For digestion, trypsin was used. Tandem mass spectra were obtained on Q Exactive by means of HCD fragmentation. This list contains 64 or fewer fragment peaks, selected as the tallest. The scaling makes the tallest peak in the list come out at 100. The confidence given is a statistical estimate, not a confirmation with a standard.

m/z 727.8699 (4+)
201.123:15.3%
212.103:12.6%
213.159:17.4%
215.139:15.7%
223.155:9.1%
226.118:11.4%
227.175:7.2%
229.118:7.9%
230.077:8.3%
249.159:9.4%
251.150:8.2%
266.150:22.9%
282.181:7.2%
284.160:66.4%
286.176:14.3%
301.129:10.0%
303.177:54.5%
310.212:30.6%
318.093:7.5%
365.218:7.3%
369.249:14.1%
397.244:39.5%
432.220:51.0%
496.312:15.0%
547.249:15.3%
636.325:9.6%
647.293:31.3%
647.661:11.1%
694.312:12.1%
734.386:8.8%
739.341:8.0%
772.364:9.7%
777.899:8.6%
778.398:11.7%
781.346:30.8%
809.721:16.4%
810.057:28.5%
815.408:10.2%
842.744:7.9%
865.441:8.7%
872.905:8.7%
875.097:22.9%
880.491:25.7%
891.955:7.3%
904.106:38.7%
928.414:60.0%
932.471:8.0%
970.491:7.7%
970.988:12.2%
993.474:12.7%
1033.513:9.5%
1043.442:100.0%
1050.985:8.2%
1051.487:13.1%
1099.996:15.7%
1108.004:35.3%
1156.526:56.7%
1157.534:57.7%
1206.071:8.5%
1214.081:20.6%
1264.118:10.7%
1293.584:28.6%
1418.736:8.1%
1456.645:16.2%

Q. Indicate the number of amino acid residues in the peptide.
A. Its length is 25 residues.

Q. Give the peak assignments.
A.
  303.177 y2 +QR
  432.220 y3 +E
  547.249 y4 +D
  694.312 y5 +F
  781.346 y6 +S
  928.414 y7 +F
  1043.442 y8 +D
  1156.526 y9 +I
  1293.584 y10 +H
  647.293 y10++
  1456.645 y11 +Y
  993.474 y16++
  1050.985 y17++ +D
  1108.004 y18++ +N
  1157.534 y19++ +V
  1214.081 y20++ +L
  809.721 y20+++
  842.744 y21+++ +V
  875.097 y22+++ +P
  904.106 y23+++ +S
  286.176 b3 +VVS
  365.218 b4-H2O
  201.123 SL internal
  213.159 VL internal
  223.155 HI-CO internal
  229.118 ID internal
  230.077 ND internal
  251.150 HI internal
  266.150 VSP-H2O internal
  284.160 VSP internal
  301.129 YH internal
  310.212 PVL internal
  397.244 SPVL internal
  810.057 y20+++ 13C
  1051.487 y17++ 13C

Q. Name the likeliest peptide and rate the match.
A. VVSPVLVNDKNSSLYHIDFSFDEQR (prob. 99%)